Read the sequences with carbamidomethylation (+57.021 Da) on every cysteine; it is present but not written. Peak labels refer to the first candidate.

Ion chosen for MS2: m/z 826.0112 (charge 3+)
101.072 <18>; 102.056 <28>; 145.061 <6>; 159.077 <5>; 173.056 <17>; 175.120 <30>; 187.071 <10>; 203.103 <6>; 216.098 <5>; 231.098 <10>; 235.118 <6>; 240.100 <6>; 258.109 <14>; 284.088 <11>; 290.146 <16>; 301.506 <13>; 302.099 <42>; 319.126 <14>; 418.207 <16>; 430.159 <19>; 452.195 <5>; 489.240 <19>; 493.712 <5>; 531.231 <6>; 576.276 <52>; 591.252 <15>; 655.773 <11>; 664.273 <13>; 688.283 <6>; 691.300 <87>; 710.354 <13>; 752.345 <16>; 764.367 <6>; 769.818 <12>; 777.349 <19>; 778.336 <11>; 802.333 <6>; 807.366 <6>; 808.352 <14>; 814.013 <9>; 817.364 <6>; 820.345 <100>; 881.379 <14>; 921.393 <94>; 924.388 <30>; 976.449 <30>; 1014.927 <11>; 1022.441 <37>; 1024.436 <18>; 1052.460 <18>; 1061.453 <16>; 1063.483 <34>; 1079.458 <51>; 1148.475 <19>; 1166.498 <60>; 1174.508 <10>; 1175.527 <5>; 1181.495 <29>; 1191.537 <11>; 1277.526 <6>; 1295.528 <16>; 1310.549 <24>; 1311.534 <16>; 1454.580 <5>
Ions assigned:
  175.120 y_1 +R
  290.146 y_2 +D
  418.207 y_3 +Q
  489.240 y_4 +A
  576.276 y_5 +S
  691.300 y_6 +D
  820.345 y_7 +E
  921.393 y_8 +T
  1022.441 y_9 +T
  1079.458 y_10 +G
  1166.498 y_11 +S
  1295.528 y_12 +E
  173.056 b_2 +DG
  302.099 b_3 +E
  430.159 b_4 +Q
  664.273 b_6 +PH
  777.349 b_7 +I
  924.388 b_8 +M[Oxidation]
  1052.460 b_9 +Q
  1181.495 b_10 +E
  591.252 b_10(2+)
  1310.549 b_11 +E
  655.773 b_11(2+)
  1454.580 b_13 +SG
  802.333 y_7-H2O
  452.195 y_8-H2O(2+)
  1061.453 y_10-H2O
  531.231 y_10-H2O(2+)
  1148.475 y_11-H2O
  1277.526 y_12-H2O
  1014.927 y_18-H2O(2+)
  284.088 b_3-H2O
  769.818 b_14-NH3(2+)
  145.061 a_2
  159.077 GT internal
  187.071 GE internal
  203.103 TT internal
  231.098 TE internal
  235.118 PH internal
  240.100 EQ-H2O internal
  258.109 EQ internal
  752.345 PHIM[Oxidation]QE internal
  101.072 Q immonium
  102.056 E immonium
Rank 1: DGEQPHIM[Oxidation]QEESGTTEDSAQDR (confidence 99%)
Elemental formula: C96H150N30O45S; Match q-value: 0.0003; Source protein: Ubiquitin carboxyl-terminal hydrolase 47 (USP47, E1C1R4); Residues: 130-151; Observed mass: 2475.012 Da; Order taken from the database: D1-G2, P5-H6

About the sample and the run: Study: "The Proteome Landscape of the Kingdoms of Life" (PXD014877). Recorded for this sample: organism: Gallus gallus; fraction: high-pH fraction 7. The digestion used trypsin. Tandem mass spectra were obtained on Q Exactive by means of HCD fragmentation.